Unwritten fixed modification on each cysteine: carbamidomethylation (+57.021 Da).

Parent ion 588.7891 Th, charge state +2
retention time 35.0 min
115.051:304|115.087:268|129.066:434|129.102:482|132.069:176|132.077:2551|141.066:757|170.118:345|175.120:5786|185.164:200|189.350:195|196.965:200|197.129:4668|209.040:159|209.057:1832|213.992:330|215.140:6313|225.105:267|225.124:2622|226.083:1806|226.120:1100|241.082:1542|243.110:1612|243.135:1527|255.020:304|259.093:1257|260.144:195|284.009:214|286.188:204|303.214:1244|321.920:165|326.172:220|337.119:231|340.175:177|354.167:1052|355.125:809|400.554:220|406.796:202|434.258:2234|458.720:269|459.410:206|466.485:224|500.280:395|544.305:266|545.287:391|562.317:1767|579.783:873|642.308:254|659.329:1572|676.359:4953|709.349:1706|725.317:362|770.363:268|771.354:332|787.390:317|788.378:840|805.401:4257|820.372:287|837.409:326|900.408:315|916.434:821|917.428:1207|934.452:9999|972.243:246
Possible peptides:
1. ELEENQMKR (prob. 0.99)
Monoisotopic mass: 1175.5605 Da; Bonds covered: 7 of 8; Protein match: ATP-binding cassette sub-family F member 2 (ABCF2, Q9UG63); Observed mass: 1175.564 Da; Residues whose order the peaks leave open: E1-L2
Fragment assignments: 175.120 = y1, 303.214 = y2, 434.258 = y3, 562.317 = y4, 676.359 = y5, 805.401 = y6, 934.452 = y7, 243.135 = b2, 286.188 = y2-NH3, 544.305 = y4-H2O, 545.287 = y4-NH3, 659.329 = y5-NH3, 787.390 = y6-H2O, 788.378 = y6-NH3, 916.434 = y7-H2O, 917.428 = y7-NH3, 458.720 = y7-H2O(2+), 225.124 = b2-H2O, 354.167 = b3-H2O, 725.317 = b6-H2O, 215.140 = a2, 579.783 = prec-H2O(2+), 241.082 = int(EE-H2O), 243.110 = int(NQ), 259.093 = int(EE), 260.144 = int(MK)

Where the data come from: Species of origin: Homo sapiens. Peptide fragmentation: HCD.